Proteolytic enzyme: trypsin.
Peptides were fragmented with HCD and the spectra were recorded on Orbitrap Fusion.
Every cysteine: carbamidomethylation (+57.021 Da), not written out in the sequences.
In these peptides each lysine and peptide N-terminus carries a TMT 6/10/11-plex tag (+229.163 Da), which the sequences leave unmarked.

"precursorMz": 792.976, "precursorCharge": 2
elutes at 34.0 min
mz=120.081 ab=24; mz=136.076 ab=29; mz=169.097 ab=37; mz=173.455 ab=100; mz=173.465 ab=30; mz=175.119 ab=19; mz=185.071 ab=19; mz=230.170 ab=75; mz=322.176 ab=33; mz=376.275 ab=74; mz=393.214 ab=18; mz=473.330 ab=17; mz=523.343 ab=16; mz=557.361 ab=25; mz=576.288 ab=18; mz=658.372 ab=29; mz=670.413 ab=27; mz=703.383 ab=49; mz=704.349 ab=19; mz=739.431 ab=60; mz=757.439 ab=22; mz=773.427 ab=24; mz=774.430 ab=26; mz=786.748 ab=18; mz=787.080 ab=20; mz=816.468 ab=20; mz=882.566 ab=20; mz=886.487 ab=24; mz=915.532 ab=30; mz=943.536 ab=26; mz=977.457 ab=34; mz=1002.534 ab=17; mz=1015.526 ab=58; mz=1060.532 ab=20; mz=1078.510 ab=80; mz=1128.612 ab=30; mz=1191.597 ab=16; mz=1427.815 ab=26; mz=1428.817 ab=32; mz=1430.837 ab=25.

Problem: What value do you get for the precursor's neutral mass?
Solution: From (m/z − 1.00728) × 2 we get 1583.937 Da.

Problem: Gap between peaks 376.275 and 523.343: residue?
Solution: A difference of 147.068 is observed; it matches phenylalanine (F), residue mass 147.068.

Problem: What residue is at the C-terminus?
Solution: K = lysine.

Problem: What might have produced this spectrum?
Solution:
- GTSLDLVFFK, probability 99%

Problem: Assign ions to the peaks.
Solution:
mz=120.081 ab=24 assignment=Imm-F; mz=136.076 ab=29 assignment=n/a; mz=169.097 ab=37 assignment=n/a; mz=173.455 ab=100 assignment=n/a; mz=173.465 ab=30 assignment=n/a; mz=175.119 ab=19 assignment=n/a; mz=185.071 ab=19 assignment=n/a; mz=230.170 ab=75 assignment=intact tag; mz=322.176 ab=33 assignment=n/a; mz=376.275 ab=74 assignment=y1; mz=393.214 ab=18 assignment=n/a; mz=473.330 ab=17 assignment=n/a; mz=523.343 ab=16 assignment=y2; mz=557.361 ab=25 assignment=n/a; mz=576.288 ab=18 assignment=n/a; mz=658.372 ab=29 assignment=n/a; mz=670.413 ab=27 assignment=y3; mz=703.383 ab=49 assignment=b5; mz=704.349 ab=19 assignment=n/a; mz=739.431 ab=60 assignment=n/a; mz=757.439 ab=22 assignment=n/a; mz=773.427 ab=24 assignment=n/a; mz=774.430 ab=26 assignment=n/a; mz=786.748 ab=18 assignment=n/a; mz=787.080 ab=20 assignment=n/a; mz=816.468 ab=20 assignment=b6; mz=882.566 ab=20 assignment=y5; mz=886.487 ab=24 assignment=n/a; mz=915.532 ab=30 assignment=b7; mz=943.536 ab=26 assignment=n/a; mz=977.457 ab=34 assignment=n/a; mz=1002.534 ab=17 assignment=n/a; mz=1015.526 ab=58 assignment=n/a; mz=1060.532 ab=20 assignment=n/a; mz=1078.510 ab=80 assignment=n/a; mz=1128.612 ab=30 assignment=n/a; mz=1191.597 ab=16 assignment=n/a; mz=1427.815 ab=26 assignment=n/a; mz=1428.817 ab=32 assignment=n/a; mz=1430.837 ab=25 assignment=n/a.
Probable co-eluting peptide: LSNNVEELLQSSLSLGGQEQAPEHK, charge 4, m/z 792.17; its peaks: b4 658.372, y4 739.431, b5 757.439, b6 886.487, b7 1015.526, b8 1128.612